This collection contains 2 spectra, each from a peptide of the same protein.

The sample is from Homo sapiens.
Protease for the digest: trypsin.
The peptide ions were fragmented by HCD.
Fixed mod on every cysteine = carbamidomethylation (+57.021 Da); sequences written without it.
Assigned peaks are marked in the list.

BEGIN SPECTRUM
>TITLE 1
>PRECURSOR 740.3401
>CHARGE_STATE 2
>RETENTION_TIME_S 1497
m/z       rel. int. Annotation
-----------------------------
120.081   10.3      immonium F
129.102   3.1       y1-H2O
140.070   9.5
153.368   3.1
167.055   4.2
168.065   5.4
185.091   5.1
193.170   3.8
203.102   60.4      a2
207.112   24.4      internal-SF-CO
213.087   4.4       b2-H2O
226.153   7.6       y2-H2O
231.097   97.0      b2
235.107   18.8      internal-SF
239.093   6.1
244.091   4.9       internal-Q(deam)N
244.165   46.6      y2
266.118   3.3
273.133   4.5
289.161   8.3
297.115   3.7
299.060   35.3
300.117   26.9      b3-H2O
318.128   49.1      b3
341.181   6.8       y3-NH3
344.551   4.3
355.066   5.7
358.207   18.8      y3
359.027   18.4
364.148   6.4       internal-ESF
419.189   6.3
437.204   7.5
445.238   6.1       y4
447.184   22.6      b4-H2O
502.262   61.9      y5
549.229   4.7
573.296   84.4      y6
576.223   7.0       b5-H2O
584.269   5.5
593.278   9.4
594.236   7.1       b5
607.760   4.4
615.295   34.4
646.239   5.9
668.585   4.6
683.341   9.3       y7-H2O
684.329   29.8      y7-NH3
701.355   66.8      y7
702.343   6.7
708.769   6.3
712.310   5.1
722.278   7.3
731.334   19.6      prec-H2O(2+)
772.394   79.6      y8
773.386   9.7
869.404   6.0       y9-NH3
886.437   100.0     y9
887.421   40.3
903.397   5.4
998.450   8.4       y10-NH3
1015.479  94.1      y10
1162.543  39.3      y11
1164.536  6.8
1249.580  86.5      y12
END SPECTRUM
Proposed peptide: TESFQ(deam)NAQAGSNPK, probability 0.90 / TESFQN(deam)AQAGSNPK, probability 0.10
Localization is not certain.

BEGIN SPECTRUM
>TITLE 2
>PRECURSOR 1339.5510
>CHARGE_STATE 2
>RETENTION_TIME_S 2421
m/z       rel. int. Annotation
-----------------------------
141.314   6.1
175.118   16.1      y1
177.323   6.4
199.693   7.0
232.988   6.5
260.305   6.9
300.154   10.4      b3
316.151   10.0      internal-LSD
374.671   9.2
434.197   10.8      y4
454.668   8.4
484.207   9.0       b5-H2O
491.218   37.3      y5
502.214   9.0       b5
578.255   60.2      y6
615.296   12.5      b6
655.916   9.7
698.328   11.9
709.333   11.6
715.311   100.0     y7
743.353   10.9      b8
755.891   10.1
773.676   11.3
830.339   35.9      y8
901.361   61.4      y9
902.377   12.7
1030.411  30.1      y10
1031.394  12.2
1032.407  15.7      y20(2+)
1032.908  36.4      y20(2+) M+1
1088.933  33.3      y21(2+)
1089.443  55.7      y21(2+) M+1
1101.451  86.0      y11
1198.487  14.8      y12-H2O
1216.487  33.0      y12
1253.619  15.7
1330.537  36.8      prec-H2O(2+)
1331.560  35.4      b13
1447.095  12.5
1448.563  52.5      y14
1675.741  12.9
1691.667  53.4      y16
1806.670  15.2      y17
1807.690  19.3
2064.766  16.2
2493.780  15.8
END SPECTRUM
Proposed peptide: GELSDLGAEDGWTMDAEADHSGGSDR, probability 0.99

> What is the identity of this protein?
A-kinase anchor protein 1, mitochondrial (AKAP1, Q92667).

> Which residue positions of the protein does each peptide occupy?
GELSDLGAEDGWTMDAEADHSGGSDR (550-575), TESFQNAQAGSNPK (590-603).

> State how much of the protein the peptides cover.
Residue count: 40 covered of 903 total (4%).